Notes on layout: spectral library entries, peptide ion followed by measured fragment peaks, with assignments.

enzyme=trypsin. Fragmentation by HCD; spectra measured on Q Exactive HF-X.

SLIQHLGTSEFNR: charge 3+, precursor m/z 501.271
'102.057','21' "immonium E"
'110.073','11' "immonium H"
'129.068','62'
'129.104','19'
'130.088','26'
'147.079','14'
'147.115','60'
'173.131','96' "a2"
'193.100','7'
'195.079','12'
'197.131','9'
'199.183','100'
'201.126','18' "b2"
'212.106','30'
'215.142','8'
'223.074','10'
'227.179','32'
'240.101','91'
'241.082','11'
'242.154','8'
'242.188','6'
'243.137','24'
'249.102','9'
'251.154','7'
'258.112','16'
'259.095','13'
'260.201','48'
'308.165','19'
'325.192','13'
'336.160','10'
'353.187','25'
'354.170','8'
'361.249','9'
'372.182','34'
'372.734','12'
'373.286','22'
'379.213','16'
'427.760','9'
'436.238','10' "y3"
'457.272','6'
'465.202','6'
'482.233','9'
'484.320','12'
'485.266','20'
'489.308','6'
'497.279','6'
'530.771','21' "y9++"
'585.795','9' "y10-H2O++"
'586.291','13' "y10-NH3++"
'594.251','8'
'602.395','8'
'611.273','10'
'613.364','21'
'631.375','82'
'651.342','10' "y11++"
'652.314','10' "y5"
'703.445','14'
'744.461','98'
'774.483','91'
'810.385','30' "y7"
'855.491','10'
'887.570','12'
'923.474','16' "y8"
'1060.529','10' "y9"
Posterior probability: 99%

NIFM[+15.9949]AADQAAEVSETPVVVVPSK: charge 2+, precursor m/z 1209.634
'120.083','4' "immonium F"
'133.088','15'
'147.115','9' "y1"
'177.114','6'
'200.142','7' "a2"
'228.137','7' "b2"
'234.148','8' "y2"
'258.127','4'
'295.115','9' "int FM[+15.9949]"
'313.192','5' "y3-H2O"
'331.202','100' "y3"
'332.202','15'
'366.153','7' "int FM[+15.9949]A"
'375.208','11' "b3"
'395.271','6' "int PVVV"
'405.149','5' "int M[+15.9949]AAD"
'430.272','42' "y4"
'436.196','4'
'437.192','4' "int FM[+15.9949]AA"
'494.340','7' "int PVVVV"
'522.245','12' "b4"
'529.346','16' "y5"
'552.220','9'
'565.293','4'
'576.255','4' "b5-NH3"
'578.341','6'
'584.109','40'
'593.283','14' "b5"
'599.301','5'
'600.319','6' "b6-CH4SO"
'628.413','10' "y6"
'647.294','5' "b6-NH3"
'664.321','13' "b6"
'712.403','4' "y14-NH3++"
'779.349','9' "b7"
'780.419','7'
'811.473','6'
'824.536','26' "y8"
'890.385','4' "b8-NH3"
'907.408','9' "b8"
'925.588','10' "y9"
'960.442','4' "b9-H2O"
'961.421','7' "b9-NH3"
'978.448','17' "b9"
'1024.526','6'
'1032.464','4' "b10-NH3"
'1049.487','9' "b10"
'1054.627','7' "y10"
'1111.561','17'
'1141.663','34' "y11"
'1166.587','4'
'1178.533','9' "b11"
'1192.589','8'
'1240.733','17' "y12"
'1277.601','10' "b12"
'1334.681','5'
'1369.775','15' "y13"
'1440.813','22' "y14"
'1511.854','15' "y15"
'1578.830','4'
'1639.927','4' "y16"
'1709.855','12'
'1754.940','7' "y17"
'1835.986','8'
Posterior probability: 99%

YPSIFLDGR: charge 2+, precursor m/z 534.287
'110.073','14'
'120.083','17' "immonium F"
'129.104','24'
'130.067','8'
'130.088','10'
'132.083','9'
'136.078','100' "immonium Y"
'143.120','6'
'147.115','17'
'157.099','5'
'159.094','32'
'167.084','5'
'170.062','27'
'171.115','7'
'173.131','7'
'175.122','14' "y1"
'183.115','5'
'185.095','13'
'199.183','5'
'200.144','12'
'201.126','9'
'216.137','9'
'232.144','27' "y2"
'233.132','13' "a2"
'235.147','39'
'249.163','8'
'255.153','20'
'261.127','10' "b2"
'263.142','12'
'272.180','22'
'280.170','6'
'283.147','6'
'290.149','8'
'300.943','7'
'310.180','8'
'330.145','6' "b3-H2O"
'348.159','6' "b3"
'411.231','8'
'452.754','27' "y8++"
'456.238','20'
'460.258','9' "y4"
'489.742','6'
'506.764','6'
'525.272','5'
'532.279','6'
'555.290','31'
'589.367','9'
'607.327','37' "y5"
'612.805','12'
'638.362','8'
'661.323','13'
'669.349','6'
'688.433','8'
'720.413','18' "y6"
'749.389','7'
'759.471','5'
'767.404','21'
'774.408','17'
'807.446','47' "y7"
'823.463','11'
'880.489','17'
'904.502','12' "y8"
'911.475','9'
'1109.573','7'
Posterior probability: 99%